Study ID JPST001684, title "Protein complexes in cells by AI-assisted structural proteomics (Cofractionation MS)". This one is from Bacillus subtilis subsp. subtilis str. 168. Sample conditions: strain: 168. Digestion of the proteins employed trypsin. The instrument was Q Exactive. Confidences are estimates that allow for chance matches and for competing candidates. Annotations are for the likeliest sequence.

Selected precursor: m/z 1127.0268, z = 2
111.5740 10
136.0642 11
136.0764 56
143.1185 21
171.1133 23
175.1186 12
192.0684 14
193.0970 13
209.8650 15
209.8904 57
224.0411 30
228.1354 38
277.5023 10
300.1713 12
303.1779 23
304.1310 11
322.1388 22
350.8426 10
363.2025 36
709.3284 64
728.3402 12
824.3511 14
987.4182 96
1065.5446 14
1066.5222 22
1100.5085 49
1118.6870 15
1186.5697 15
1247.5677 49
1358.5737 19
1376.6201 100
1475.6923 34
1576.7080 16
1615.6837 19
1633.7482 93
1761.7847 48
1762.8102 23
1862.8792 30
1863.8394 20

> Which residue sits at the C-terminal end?
R, arginine.

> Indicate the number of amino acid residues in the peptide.
Length: 20 residues.

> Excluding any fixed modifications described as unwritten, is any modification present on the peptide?
No, there is none to report.

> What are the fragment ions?
1376.6201 → y10
987.4182 → y7
1633.7482 → y13
709.3284 → y5
136.0764 → immonium Y
1100.5085 → y8
1247.5677 → y9
1761.7847 → y15
228.1354 → b3
1475.6923 → y11
1862.8792 → y16
303.1779 → y2
171.1133 → b2
322.1388 → GYT internal
143.1185 → a2
1576.7080 → y12
824.3511 → y6
175.1186 → y1
304.1310 → GYT-H2O internal

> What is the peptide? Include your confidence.
AVGYTGAGTVEFIYDYNEQR 0.99

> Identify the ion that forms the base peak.
The signal at m/z 1376.6201 corresponds to y10, namely the last 10 residues (EFIYDYNEQR), charge 1+.